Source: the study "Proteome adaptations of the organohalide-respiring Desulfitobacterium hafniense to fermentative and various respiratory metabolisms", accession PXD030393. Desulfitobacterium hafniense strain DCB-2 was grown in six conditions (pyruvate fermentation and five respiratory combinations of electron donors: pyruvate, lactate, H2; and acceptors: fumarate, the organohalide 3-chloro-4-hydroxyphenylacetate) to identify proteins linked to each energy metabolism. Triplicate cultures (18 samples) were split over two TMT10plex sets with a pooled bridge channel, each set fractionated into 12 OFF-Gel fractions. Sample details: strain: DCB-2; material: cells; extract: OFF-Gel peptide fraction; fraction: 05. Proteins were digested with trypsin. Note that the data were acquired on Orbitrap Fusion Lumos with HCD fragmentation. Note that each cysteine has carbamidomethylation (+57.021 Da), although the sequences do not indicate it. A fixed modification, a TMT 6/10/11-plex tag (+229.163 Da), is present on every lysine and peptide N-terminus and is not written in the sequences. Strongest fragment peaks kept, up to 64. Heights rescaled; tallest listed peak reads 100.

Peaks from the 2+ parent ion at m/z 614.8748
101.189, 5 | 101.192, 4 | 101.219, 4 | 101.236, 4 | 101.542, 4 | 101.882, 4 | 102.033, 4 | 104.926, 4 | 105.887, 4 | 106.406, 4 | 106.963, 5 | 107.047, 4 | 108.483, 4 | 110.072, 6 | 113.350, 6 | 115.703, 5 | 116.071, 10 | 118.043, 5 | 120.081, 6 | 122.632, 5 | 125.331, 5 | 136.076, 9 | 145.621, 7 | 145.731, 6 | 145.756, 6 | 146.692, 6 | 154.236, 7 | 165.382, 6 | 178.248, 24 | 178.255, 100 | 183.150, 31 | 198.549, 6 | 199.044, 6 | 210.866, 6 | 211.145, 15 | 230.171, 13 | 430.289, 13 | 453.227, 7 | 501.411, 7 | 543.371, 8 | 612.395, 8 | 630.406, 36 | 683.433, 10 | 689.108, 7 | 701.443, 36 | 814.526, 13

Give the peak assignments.
430.289 b2 +SL, 543.371 b3 +I, 630.406 b4 +S, 701.443 b5 +A, 814.526 b6 +I, 612.395 b4-H2O, 683.433 b5-H2O, 230.171 whole tag

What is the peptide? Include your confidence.
1. SLISAIPIAD, probability 0.98